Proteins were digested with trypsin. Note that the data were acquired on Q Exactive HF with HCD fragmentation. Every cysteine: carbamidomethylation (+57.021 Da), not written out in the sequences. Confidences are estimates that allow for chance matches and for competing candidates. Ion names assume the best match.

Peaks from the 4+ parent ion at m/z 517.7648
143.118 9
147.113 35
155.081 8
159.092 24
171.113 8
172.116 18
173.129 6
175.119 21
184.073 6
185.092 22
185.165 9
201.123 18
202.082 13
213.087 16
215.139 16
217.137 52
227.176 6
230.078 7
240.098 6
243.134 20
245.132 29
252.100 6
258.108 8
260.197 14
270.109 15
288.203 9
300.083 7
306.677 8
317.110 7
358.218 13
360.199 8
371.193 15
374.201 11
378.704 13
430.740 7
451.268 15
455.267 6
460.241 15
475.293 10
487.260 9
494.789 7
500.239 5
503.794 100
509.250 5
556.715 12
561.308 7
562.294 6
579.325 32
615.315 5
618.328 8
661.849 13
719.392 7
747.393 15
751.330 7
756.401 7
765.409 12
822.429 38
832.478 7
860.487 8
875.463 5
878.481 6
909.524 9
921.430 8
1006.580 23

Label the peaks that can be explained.
147.11: y1
260.20: y2
909.52: y8
455.27: y8(2+)
1006.58: y9
503.79: y9(2+)
561.31: y10(2+)
618.33: y11(2+)
661.85: y12(2+)
245.13: b2
358.22: b3
487.26: b4
615.32: b5
494.79: y9-18(2+)
217.14: a2
317.11: SND internal
371.19: LEQ internal

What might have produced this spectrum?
{"MILEQMSNDPGAVREHLK": "99%"}
Probable second peptide in the scan: DPGWQYLR/2 at m/z 517.76, with y1 175.12, b2 213.09, b3 270.11, y2 288.20, y3 451.27, y4 579.33, y5 765.41, y6 822.43